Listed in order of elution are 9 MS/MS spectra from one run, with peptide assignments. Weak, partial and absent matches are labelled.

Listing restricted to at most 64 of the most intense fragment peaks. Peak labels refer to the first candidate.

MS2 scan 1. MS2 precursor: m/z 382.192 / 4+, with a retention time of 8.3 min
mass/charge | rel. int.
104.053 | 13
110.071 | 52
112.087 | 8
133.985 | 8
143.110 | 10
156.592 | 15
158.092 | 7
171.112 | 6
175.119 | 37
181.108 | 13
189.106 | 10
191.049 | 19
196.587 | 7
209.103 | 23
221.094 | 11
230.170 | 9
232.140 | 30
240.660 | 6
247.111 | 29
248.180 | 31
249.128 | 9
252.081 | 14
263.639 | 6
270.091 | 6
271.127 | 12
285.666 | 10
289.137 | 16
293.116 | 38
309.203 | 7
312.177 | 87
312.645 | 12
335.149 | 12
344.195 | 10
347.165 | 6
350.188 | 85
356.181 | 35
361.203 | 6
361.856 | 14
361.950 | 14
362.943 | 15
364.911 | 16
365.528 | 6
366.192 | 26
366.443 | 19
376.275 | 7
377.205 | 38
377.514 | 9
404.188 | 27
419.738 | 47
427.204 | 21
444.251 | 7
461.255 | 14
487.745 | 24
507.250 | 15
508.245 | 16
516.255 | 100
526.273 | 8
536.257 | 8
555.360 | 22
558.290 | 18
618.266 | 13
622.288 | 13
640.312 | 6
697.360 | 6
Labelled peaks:
mz,ion
175.119,y1
312.177,y2
156.592,y2 2+
427.204,y3
526.273,y4
263.639,y4 2+
640.312,y5
158.092,y1-NH3
104.053,imm. M
110.071,imm. H
112.087,imm. R-NH3
230.170,intact tag
What it could be:
1. (+229.16)-VYMMMNVDHR with an M+1 precursor [probable, 95%]
Chemical formula: C62[13C]4H106N17[15N]O17S3
Calculated mass: 1523.7250 Da
Explained intensity: 22%

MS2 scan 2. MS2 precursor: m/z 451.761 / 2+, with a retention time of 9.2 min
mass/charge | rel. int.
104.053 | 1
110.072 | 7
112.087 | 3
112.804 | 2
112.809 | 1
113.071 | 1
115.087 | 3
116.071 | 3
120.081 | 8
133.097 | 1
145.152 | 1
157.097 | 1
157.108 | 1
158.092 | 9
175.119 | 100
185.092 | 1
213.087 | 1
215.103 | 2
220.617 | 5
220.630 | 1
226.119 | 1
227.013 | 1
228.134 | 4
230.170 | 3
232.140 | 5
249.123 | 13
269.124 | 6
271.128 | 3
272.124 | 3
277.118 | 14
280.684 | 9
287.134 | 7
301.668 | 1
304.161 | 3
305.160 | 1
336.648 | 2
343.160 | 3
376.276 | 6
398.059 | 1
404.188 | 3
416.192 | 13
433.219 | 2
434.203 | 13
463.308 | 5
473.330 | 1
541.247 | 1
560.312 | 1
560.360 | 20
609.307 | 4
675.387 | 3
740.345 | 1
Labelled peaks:
mz,ion
376.276,y1
463.308,y2
560.360,y3
675.387,y4
228.134,b3
343.160,b4
230.170,intact tag
What it could be:
1. AGVDPSK(+229.16) [likely, 70%]

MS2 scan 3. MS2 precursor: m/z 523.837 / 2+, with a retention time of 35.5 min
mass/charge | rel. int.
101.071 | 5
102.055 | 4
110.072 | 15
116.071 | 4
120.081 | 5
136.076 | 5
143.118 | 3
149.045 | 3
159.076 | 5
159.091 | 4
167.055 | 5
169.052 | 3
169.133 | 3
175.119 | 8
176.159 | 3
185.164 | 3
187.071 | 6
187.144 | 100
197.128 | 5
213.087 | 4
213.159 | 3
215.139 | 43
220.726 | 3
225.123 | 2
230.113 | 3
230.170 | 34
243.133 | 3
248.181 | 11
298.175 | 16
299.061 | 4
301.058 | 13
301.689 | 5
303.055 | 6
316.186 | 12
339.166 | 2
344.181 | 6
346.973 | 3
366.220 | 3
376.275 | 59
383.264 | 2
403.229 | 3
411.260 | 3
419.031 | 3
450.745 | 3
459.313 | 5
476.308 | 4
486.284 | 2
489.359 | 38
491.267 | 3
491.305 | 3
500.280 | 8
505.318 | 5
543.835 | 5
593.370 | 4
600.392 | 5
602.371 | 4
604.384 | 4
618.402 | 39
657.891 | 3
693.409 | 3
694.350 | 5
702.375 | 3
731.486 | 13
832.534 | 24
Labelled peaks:
mz,ion
376.275,y1
489.359,y2
618.402,y3
731.486,y4
832.534,y5
215.139,b2
316.186,b3
600.392,y3-H2O
197.128,b2-H2O
298.175,b3-H2O
411.260,b4-H2O
187.144,a2
225.123,internal LE-H2O
243.133,internal LE
344.181,internal TLE
102.055,imm. E
230.170,intact tag
What it could be:
1. TITLELK(+229.16) [confident, 98%]
Chemical formula: C45[13C]4H88N9[15N]O14
Calculated mass: 1045.6586 Da
Explained intensity: 66%

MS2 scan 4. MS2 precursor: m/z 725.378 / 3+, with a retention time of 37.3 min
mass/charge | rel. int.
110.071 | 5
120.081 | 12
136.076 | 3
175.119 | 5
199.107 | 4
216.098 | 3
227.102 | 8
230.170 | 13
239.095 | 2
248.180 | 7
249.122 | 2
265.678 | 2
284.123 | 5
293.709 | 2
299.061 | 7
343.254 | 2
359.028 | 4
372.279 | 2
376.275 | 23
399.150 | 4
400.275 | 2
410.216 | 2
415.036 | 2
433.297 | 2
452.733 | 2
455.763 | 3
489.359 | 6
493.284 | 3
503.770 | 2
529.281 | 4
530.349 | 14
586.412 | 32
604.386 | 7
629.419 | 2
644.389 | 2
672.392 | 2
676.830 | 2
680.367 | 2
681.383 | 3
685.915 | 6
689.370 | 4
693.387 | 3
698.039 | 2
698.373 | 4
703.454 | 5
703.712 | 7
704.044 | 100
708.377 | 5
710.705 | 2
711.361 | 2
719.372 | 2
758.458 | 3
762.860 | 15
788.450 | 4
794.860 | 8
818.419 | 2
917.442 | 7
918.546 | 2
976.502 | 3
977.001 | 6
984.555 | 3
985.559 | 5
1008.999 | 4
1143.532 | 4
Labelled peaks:
mz,ion
376.275,y1
489.359,y2
586.412,y3
293.709,y3 2+
758.458,y5
503.770,y7 2+
400.275,b2
672.392,b5
372.279,a2
644.389,a5
704.044,p-CH4SO 3+
719.372,p-H2O 3+
120.081,imm. F
230.170,intact tag
What it could be:
1. (+229.16)-GITGNM(+15.99)TFTPEGDPIK(+229.16) with a sodium ion in place of a proton (+21.982 Da) (unlocalised) [possible, 40%]

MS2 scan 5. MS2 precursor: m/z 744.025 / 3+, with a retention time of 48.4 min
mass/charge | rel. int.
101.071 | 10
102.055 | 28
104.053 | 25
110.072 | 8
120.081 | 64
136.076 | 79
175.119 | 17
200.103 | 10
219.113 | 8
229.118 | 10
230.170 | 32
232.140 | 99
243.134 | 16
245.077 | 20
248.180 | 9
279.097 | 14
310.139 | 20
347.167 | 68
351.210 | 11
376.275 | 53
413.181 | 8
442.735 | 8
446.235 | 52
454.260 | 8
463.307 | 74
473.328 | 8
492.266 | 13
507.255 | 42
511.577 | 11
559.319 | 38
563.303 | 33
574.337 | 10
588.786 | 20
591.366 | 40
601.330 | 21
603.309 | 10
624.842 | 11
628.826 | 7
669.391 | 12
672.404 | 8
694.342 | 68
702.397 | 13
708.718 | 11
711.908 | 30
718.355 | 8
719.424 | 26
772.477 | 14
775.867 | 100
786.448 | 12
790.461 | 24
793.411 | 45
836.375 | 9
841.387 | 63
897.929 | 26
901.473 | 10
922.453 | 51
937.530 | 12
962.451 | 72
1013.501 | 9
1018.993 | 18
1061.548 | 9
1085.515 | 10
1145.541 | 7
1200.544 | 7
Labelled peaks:
mz,ion
175.119,y1
232.140,y2
347.167,y3
446.235,y4
559.319,y5
672.404,y6
786.448,y7
901.473,y8
1145.541,y10
492.266,b2
563.303,b3
694.342,b4
793.411,b5
922.453,b6
1085.515,b7
1200.544,b8
229.118,internal VE
245.077,internal DE
279.097,internal YD
102.055,imm. E
104.053,imm. M
120.081,imm. F
136.076,imm. Y
230.170,intact tag
What it could be:
1. (+229.16)-FDAMVEYDEDNLIVN(+0.98)GR [confident, 99%]
Chemical formula: C94[13C]4H149N22[15N]O34S
Calculated mass: 2229.0463 Da
Explained intensity: 48%

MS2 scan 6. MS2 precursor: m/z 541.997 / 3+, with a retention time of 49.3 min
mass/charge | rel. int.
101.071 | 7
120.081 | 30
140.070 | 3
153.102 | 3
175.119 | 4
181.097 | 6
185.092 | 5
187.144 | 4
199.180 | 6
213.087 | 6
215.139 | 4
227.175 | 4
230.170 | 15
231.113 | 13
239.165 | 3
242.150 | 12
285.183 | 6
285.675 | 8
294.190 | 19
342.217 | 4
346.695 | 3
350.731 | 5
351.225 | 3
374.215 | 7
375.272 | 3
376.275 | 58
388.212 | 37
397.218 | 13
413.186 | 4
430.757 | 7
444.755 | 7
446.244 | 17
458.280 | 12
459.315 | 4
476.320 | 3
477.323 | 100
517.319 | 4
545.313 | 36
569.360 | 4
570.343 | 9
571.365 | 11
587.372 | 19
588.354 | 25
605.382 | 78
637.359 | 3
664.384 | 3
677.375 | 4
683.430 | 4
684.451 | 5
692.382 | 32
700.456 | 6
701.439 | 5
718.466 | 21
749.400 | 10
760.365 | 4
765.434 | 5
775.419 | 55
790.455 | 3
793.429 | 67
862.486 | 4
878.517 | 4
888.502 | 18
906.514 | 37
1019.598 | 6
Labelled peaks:
mz,ion
376.275,y1
477.323,y2
239.165,y2 2+
605.382,y3
718.466,y4
446.244,b2
545.313,b3
692.382,b4
793.429,b5
906.514,b6
1019.598,b7
459.315,y2-H2O
587.372,y3-H2O
588.354,y3-NH3
294.190,y3-H2O 2+
700.456,y4-H2O
701.439,y4-NH3
350.731,y4-H2O 2+
351.225,y4-NH3 2+
775.419,b5-H2O
888.502,b6-H2O
517.319,a3
664.384,a4
765.434,a5
878.517,a6
187.144,internal TL-CO
199.180,internal LL-CO
215.139,internal TL
227.175,internal LL
242.150,internal LQ
101.071,imm. Q
120.081,imm. F
230.170,intact tag
What it could be:
1. (+229.16)-SEVFTLLQTK(+229.16) [confident, 99%]
Chemical formula: C69[13C]8H128N14[15N]2O21
Calculated mass: 1622.9649 Da
Explained intensity: 77%

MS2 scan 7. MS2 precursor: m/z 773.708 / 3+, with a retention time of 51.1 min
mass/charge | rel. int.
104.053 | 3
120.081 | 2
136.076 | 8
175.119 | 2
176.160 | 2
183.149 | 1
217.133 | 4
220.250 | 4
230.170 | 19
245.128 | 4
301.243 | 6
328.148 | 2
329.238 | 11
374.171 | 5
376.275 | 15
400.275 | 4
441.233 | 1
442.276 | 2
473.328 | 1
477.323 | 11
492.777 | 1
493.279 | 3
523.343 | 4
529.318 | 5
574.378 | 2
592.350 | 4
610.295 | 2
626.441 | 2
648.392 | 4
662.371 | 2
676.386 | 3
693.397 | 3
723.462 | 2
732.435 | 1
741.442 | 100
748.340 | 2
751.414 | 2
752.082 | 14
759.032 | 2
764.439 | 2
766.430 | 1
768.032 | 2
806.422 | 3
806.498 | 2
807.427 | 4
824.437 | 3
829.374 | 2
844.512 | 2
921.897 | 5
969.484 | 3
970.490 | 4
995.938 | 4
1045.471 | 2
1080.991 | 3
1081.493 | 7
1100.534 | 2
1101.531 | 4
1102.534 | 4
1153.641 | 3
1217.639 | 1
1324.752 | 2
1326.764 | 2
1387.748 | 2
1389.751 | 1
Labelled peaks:
mz,ion
376.275,y1
477.323,y2
592.350,y3
693.397,y4
824.437,y5
610.295,y8 2+
829.374,y12 2+
995.938,y15 2+
329.238,b1
662.371,b4
806.422,b6
969.484,b7
1100.534,b8
748.340,y10-H2O 2+
301.243,a1
768.032,p-NH3 3+
104.053,imm. M
120.081,imm. F
136.076,imm. Y
230.170,intact tag
What it could be:
1. (+229.16)-VGFESGYMPFEMTDTK(+229.16) + a sodium ion in place of a proton (+21.982 Da) (site open) [probable, 90%]

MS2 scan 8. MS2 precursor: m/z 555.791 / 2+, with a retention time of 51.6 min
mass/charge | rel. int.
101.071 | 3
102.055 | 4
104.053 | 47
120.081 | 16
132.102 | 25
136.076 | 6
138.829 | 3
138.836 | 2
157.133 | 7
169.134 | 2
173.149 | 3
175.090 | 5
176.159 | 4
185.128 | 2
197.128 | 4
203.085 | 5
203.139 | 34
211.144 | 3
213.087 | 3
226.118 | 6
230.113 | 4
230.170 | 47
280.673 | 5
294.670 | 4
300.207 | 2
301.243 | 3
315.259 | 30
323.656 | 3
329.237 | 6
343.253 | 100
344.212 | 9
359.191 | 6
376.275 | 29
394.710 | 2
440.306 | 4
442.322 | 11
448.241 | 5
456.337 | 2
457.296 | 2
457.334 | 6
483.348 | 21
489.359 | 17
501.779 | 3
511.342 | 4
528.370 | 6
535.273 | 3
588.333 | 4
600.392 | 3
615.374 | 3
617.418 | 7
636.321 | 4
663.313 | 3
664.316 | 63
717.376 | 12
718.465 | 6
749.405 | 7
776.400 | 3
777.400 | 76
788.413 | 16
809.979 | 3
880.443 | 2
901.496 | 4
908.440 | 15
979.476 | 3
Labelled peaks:
mz,ion
132.102,y1
203.139,y2
448.241,b2
535.273,b3
664.316,b4
777.400,b5
908.440,b6
979.476,b7
185.128,y2-H2O
636.321,a4
749.405,a5
880.443,a6
102.055,imm. E
104.053,imm. M
230.170,intact tag
What it could be:
1. (+229.16)-SMSELMAL [confident, 98%]
Chemical formula: C44[13C]4H84N9[15N]O15S2
Calculated mass: 1109.5664 Da
Explained intensity: 45%

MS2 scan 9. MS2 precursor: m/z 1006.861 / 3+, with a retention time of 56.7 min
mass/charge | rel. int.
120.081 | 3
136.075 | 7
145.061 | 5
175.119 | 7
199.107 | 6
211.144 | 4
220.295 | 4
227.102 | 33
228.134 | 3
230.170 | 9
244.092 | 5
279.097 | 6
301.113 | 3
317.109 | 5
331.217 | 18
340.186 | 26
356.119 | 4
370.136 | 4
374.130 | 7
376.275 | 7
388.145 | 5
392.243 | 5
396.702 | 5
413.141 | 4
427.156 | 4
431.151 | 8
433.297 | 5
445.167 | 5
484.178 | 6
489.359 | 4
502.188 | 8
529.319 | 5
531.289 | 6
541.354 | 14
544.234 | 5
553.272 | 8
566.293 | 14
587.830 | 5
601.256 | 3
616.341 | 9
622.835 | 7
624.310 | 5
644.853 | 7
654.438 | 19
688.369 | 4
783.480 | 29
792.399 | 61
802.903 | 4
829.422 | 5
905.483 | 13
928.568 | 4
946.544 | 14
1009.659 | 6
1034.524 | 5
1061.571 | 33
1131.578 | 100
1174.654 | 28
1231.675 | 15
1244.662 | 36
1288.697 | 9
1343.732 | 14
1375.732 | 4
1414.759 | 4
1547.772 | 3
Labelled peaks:
mz,ion
175.119,y1
553.272,y5
624.310,y6
792.399,y8
396.702,y8 2+
905.483,y9
1034.524,y10
1131.578,y11
566.293,y11 2+
1244.662,y12
622.835,y12 2+
1343.732,y13
1414.759,y14
331.217,b1
541.354,b3
654.438,b4
783.480,b5
946.544,b6
1061.571,b7
1174.654,b8
1231.675,b9
1288.697,b10
1375.732,b11
1547.772,b13
145.061,internal GS
199.107,internal PE-CO
211.144,internal PL
227.102,internal PE
228.134,internal LGG
244.092,internal N(+0.98)GA
279.097,internal YD
301.113,internal GN(+0.98)GA
317.109,internal GSGN(+0.98)
340.186,internal LPE
120.081,imm. F
136.075,imm. Y
230.170,intact tag
What it could be:
1. (+229.16)-TPLLEYDLGGSGN(+0.98)GAVLPELPAAGSSFR [probable, 95%]
Chemical formula: C132[13C]4H213N32[15N]O44
Calculated mass: 3017.5549 Da
Explained intensity: 80%

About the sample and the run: Sample source (organism): Oceanidesulfovibrio marinus. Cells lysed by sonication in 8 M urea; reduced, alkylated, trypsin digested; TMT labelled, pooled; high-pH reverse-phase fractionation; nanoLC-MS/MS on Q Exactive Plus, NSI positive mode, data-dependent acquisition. Experimental condition: run type: fraction series; strain: CS1; material: cells. Digestion: trypsin. The fragmentation method was HCD, and the measurements were made on Q Exactive Plus.